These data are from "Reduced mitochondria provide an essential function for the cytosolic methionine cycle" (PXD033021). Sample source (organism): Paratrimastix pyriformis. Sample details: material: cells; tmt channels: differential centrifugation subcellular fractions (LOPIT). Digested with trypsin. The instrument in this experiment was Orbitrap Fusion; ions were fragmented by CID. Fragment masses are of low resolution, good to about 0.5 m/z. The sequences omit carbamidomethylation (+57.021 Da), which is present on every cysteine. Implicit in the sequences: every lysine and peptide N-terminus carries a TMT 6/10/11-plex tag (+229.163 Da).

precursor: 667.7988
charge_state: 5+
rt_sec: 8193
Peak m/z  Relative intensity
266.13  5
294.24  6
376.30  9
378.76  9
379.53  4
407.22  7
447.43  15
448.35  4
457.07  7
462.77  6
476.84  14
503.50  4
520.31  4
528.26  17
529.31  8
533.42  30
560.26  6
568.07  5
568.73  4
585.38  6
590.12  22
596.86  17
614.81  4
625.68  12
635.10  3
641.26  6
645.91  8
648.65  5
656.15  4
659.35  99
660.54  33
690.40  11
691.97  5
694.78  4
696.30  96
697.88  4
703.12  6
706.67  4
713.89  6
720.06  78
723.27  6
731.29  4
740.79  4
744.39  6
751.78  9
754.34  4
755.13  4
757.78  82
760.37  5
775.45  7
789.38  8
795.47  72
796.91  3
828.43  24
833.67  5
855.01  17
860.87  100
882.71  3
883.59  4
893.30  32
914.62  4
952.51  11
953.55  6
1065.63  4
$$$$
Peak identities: y1 at 376.30, b5(2+) at 378.76, y2 at 447.43, y2 13C at 448.35, b7(2+) at 476.84, b3 at 528.26, b3 13C at 529.31, b8(2+) at 533.42, b9(2+) at 590.12, b4 at 659.35, b4 13C at 660.54, y16-18(3+) or y16-17(3+) at 690.40, y16(3+) at 696.30, y10(2+) at 697.88, y17(3+) at 720.06, y18(3+) at 757.78, y5 at 775.45, y19(3+) at 795.47, y20(3+) at 828.43, y13(2+) or y21(3+) at 860.87, y22(3+) at 893.30, b15(2+) at 914.62, b7 at 952.51, b7 13C at 953.55, b8 at 1065.63
Putative peptide: QVAMPPVLLAPIRPDIVHFVHTNLAK
Reliability: near certain
Modified residues: only the fixed ones | Elemental formula: C150[13C]8H258N38[15N]2O36S | Calculated monoisotopic mass: 3333.9517 Da | Explained intensity: 77% | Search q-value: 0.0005 | Organism: Paratrimastix pyriformis